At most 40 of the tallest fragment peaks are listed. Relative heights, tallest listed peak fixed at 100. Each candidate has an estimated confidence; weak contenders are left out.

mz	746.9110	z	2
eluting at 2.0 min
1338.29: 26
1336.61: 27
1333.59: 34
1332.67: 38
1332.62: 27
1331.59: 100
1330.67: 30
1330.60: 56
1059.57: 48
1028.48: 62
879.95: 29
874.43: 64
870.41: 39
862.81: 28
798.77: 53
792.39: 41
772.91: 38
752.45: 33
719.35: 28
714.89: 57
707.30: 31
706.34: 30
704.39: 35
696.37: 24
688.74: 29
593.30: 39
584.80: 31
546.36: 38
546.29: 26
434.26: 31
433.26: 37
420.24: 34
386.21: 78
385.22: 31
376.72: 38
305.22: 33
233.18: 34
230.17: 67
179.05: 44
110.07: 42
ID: [TMTpro]-EGSYETAK[TMTpro] (good, 90%)
Precursor error: +0.6 ppm
Explained intensity: 12%
Cleavages seen: 3 of 7
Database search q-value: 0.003
Protein match: Neurogenic locus notch homolog protein 1 (NOTCH1, P46531)
Species: Homo sapiens
Measured neutral mass: 1491.807 Da
Peak labels: y7 1059.57; b5 870.41; y4^2 376.72; y4 752.45; b1 434.26

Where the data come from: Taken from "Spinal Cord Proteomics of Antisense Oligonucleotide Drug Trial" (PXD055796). Material from Homo sapiens was analysed. The sample: run type: fraction series; material: spinal cord tissue; extract: high-pH reversed-phase peptide fraction; fraction: 56. Protease used: trypsin. How were the spectra acquired? On Orbitrap Astral, using HCD.